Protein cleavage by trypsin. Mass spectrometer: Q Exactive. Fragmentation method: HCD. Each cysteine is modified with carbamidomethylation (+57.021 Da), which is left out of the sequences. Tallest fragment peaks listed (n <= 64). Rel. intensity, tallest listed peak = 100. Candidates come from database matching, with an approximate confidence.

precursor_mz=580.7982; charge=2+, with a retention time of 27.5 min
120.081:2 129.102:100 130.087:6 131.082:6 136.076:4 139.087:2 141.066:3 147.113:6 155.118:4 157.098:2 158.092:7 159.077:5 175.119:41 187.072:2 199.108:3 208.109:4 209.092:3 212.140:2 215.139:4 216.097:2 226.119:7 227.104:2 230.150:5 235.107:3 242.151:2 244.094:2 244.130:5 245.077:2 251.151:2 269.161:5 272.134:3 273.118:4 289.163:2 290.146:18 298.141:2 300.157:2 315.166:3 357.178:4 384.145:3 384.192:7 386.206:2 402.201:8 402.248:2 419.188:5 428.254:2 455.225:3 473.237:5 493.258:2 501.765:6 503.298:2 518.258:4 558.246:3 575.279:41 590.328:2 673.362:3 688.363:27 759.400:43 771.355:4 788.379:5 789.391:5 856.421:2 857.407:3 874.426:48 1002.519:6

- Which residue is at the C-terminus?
  That is arginine (R).

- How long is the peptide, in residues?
  Residue count: 11.

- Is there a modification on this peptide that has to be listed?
  No, nothing to report.

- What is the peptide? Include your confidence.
  GTKDALGVEDR
Estimated probability: 99%

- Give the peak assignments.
  129.102 = internal-GV-CO, 131.082 = a2, 141.066 = b2-H2O, 157.098 = internal-GV, 158.092 = y1-NH3, 159.077 = b2, 175.119 = y1, 187.072 = internal-DA, 212.140 = internal-TK-H2O, 230.150 = internal-TK, 242.151 = internal-ALG, 244.130 = internal-KD, 245.077 = internal-ED, 269.161 = b3-H2O, 272.134 = y2-H2O, 273.118 = y2-NH3, 290.146 = y2, 300.157 = internal-DAL, 315.166 = internal-KDA, 357.178 = internal-DALG, 384.192 = b4-H2O, 402.201 = b4, 419.188 = y3, 428.254 = internal-KDAL, 455.225 = b5-H2O, 473.237 = b5, 501.765 = y9++, 518.258 = y4, 558.246 = y5-NH3, 575.279 = y5, 688.363 = y6, 759.400 = y7, 856.421 = y8-H2O, 857.407 = y8-NH3, 874.426 = y8, 1002.519 = y9

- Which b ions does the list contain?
  b2, b4 and b5.

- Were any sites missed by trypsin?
  Total missed: 1 (after K3).

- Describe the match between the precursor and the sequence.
  The computed m/z is 580.7989; the error is therefore -1.3 ppm.

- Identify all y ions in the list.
  y1, y2, y3, y4, y5, y6, y7, y8 and y9.